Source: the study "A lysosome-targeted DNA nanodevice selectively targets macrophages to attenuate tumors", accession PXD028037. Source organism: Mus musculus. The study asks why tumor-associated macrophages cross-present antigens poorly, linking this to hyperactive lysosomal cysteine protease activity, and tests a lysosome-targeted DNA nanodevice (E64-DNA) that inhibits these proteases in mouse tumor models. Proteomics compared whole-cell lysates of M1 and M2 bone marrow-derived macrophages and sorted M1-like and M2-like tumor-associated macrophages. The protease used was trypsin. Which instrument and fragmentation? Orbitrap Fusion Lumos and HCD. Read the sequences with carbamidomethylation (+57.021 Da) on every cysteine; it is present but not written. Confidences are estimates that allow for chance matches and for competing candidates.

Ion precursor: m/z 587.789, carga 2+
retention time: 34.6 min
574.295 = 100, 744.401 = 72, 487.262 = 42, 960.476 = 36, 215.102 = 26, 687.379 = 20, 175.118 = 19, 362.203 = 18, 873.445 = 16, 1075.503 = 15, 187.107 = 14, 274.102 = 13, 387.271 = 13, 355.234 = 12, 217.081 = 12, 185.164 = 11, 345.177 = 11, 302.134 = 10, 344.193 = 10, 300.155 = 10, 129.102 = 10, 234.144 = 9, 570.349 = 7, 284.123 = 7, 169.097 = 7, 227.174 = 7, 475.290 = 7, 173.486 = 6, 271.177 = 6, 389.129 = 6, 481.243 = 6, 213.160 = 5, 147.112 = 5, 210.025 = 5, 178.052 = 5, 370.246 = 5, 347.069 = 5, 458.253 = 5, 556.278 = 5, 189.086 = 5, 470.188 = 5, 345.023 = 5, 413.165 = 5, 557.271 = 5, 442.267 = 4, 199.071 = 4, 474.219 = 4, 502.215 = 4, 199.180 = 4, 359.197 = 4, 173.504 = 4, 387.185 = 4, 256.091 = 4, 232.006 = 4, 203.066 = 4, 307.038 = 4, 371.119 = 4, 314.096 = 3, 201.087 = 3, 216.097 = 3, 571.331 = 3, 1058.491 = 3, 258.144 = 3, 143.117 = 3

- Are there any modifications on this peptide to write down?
  No, none to report.

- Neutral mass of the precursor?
  From (m/z − 1.00728) × 2 we get 1173.563 Da.

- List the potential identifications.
  VDSEGISPNRT, probability 99%

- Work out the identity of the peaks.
  187.107 is a2, 189.086 is internal SE-CO, 199.071 is internal SE-H2O, 203.066 is internal DS, 215.102 is b2, 217.081 is internal SE, 256.091 is internal SEG-H2O, 258.144 is internal GIS, 274.102 is internal SEG, 284.123 is b3-H2O, 300.155 is internal EGI, 302.134 is b3, 344.193 is y6(2+), 387.185 is internal SEGI, 389.129 is internal DSEG, 413.165 is b4-H2O, 470.188 is b5-H2O, 487.262 is y4, 557.271 is y5-NH3, 574.295 is y5, 687.379 is y6, 744.401 is y7, 873.445 is y8, 960.476 is y9, 1075.503 is y10

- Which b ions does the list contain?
  b2 and b3.